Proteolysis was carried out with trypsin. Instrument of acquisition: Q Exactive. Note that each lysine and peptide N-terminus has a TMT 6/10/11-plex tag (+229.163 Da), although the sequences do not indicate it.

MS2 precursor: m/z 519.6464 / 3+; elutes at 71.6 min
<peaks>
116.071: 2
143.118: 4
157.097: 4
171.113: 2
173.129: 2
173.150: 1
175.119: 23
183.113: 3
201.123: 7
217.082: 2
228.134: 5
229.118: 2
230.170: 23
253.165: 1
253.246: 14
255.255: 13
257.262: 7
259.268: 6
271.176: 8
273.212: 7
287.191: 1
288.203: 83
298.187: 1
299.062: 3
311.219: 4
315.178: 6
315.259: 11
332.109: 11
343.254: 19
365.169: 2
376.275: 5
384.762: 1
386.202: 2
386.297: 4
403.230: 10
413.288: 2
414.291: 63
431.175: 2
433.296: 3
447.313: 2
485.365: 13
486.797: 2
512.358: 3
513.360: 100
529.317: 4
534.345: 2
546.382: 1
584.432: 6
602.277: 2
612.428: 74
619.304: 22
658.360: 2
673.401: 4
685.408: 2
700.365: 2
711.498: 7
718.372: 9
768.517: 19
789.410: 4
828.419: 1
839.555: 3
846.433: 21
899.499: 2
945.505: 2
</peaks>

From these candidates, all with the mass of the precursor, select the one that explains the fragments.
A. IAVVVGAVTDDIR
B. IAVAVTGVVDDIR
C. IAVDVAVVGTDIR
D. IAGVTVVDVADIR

Option A. Matched b and y ions: 15 for A, 6 for B, 6 for C and 5 for D.

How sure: 0.99
Fragment annotation: internal AV-CO 143.118 | internal VG 157.097 | internal AV 171.113 | internal VT-CO 173.129 | y1 175.119 | internal VT-H2O 183.113 | internal VT 201.123 | internal TD 217.082 | internal VGA 228.134 | internal DI 229.118 | intact tag 230.170 | y2-NH3 271.176 | y2 288.203 | a1 315.259 | internal TDD 332.109 | b1 343.254 | y3-NH3 386.202 | a2 386.297 | y3 403.230 | b2 414.291 | internal VTDD 431.175 | a3 485.365 | b3 513.360 | a4 584.432 | y5-NH3 602.277 | b4 612.428 | y5 619.304 | y6-H2O 700.365 | b5 711.498 | y6 718.372 | b6 768.517 | y7 789.410 | y8-H2O 828.419 | b7 839.555 | y8 846.433 | y9 945.505